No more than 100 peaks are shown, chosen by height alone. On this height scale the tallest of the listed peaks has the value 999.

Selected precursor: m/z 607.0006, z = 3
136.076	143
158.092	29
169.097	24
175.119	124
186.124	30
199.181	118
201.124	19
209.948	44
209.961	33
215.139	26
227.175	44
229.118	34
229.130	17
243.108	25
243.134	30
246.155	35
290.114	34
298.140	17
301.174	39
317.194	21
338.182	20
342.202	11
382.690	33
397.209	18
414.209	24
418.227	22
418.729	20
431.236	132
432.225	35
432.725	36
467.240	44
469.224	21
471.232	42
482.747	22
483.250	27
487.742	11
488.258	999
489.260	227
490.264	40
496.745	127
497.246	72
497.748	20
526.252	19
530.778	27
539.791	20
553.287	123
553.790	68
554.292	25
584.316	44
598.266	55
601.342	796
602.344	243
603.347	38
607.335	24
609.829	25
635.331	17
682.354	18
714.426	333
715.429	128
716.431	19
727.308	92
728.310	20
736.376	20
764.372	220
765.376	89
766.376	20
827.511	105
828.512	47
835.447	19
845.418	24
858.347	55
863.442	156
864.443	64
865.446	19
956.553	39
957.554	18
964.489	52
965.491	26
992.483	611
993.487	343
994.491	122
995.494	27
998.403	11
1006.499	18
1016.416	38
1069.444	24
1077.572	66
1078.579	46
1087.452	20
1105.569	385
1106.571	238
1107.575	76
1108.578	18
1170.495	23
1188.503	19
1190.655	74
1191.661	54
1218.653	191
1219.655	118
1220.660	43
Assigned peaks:
175.119  y1
246.155  y2
317.194  y3
431.236  y4
488.258  y5
601.342  y6
301.174  y6 2+
714.426  y7
827.511  y8
956.553  y9
467.240  b3
635.331  b5
764.372  b6
382.690  b6 2+
863.442  b7
432.225  b7 2+
992.483  b8
496.745  b8 2+
1105.569  b9
553.287  b9 2+
1218.653  b10
609.829  b10 2+
158.092  y1-NH3
229.130  y2-NH3
414.209  y4-NH3
471.232  y5-NH3
584.316  y6-NH3
487.742  b8-H2O 2+
607.335  a5
736.376  a6
835.447  a7
964.489  a8
1077.572  a9
1190.655  a10
169.097  PA internal
199.181  LL-CO internal
201.124  EV-CO internal
215.139  EL-CO internal
227.175  LL internal
229.118  EV internal
243.108  GNA internal
243.134  EL internal
298.140  PAE internal
342.202  VEL internal
397.209  PAEV internal
526.252  PAEVE internal
136.076  imm Y
432.725  b7 2+ iso1
489.260  y5 iso1
490.264  y5 iso2
497.246  b8 2+ iso1
497.748  b8 2+ iso2
553.790  b9 2+ iso1
554.292  b9 2+ iso2
602.344  y6 iso1
603.347  y6 iso2
715.429  y7 iso1
716.431  y7 iso2
765.376  b6 iso1
766.376  b6 iso2
828.512  y8 iso1
864.443  b7 iso1
865.446  b7 iso2
957.554  y9 iso1
965.491  a8 iso1
993.487  b8 iso1
994.491  b8 iso2
995.494  b8 iso3
1078.579  a9 iso1
1106.571  b9 iso1
1107.575  b9 iso2
1108.578  b9 iso3
1191.661  a10 iso1
1219.655  b10 iso1
1220.660  b10 iso2
Proposed peptides:
1) FYRPAEVELLIGNAAR - near certain, 99%
Modifications: none; Monoisotopic mass: 1817.9788 Da; Matched intensity: 91%; Bonds covered: 12 of 15; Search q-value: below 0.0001; Protein match: GDP-mannose 4,6-dehydratase (gmd, Q0K7P5); Order taken from the database: F1-R3, P4-A5
Probable co-eluting peptide: GSYLNVTAGTMEEMYR (3+), giving y2 338.182, y3 469.224, y4 598.266, y5 727.308, y6 858.347, y8 1016.416, y9 1087.452, y10 1188.503

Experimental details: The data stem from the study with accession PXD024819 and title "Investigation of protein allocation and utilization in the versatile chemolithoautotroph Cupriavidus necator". In terms of species, the sample is from Cupriavidus necator H16. Digested with trypsin. How were the spectra acquired? On Q Exactive HF, using HCD.